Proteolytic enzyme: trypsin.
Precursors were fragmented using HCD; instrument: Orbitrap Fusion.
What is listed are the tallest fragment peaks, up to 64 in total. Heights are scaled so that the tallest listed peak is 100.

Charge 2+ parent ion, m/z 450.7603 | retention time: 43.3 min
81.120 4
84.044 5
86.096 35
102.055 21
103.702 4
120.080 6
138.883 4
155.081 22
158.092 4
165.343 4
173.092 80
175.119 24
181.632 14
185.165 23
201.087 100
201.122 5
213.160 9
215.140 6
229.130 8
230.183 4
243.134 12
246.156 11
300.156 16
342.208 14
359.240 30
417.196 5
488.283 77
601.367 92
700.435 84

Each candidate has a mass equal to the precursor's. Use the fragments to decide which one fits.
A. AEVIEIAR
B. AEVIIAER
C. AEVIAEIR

It is A, AEVIEIAR. Matching the b and y ions to the spectrum gives 8 for A, 6 for B and 6 for C.

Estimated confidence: 99%
Matched peaks: imm E-H2O (84.044), imm L/I (86.096), imm E (102.055), y1-NH3 (158.092), a2 (173.092), y1 (175.119), internal VI-CO (185.165), b2 (201.087), internal VI (213.160), internal IE-CO (215.140), y2-NH3 (229.130), internal IE (243.134), y2 (246.156), b3 (300.156), y3 (359.240), y4 (488.283), y5 (601.367), y6 (700.435)